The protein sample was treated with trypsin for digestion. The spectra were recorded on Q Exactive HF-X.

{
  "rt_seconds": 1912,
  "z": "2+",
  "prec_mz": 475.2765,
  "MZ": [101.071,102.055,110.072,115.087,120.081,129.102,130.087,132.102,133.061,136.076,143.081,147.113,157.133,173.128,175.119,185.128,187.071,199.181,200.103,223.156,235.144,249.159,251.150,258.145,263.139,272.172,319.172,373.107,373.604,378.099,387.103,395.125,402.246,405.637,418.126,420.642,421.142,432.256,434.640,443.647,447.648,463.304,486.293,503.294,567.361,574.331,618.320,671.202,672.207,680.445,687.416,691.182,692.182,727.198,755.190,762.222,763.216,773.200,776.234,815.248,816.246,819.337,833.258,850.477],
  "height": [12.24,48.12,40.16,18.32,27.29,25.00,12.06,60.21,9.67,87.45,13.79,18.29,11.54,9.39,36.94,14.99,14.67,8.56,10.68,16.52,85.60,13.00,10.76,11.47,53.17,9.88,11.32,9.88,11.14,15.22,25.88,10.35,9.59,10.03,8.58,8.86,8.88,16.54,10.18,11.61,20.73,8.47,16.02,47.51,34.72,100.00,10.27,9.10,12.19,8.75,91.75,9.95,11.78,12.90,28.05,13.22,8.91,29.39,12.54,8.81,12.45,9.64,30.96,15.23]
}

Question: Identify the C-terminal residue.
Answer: Arginine, written R.

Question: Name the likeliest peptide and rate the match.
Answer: {"VYIAAISGR": "near certain"}

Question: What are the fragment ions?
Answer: {"175.119": "y1 +R", "319.172": "y3 +SG", "432.256": "y4 +I", "503.294": "y5 +A", "574.331": "y6 +A", "687.416": "y7 +I", "850.477": "y8 +Y", "263.139": "b2 +VY", "235.144": "a2", "258.145": "int(ISG)", "136.076": "immonium Y"}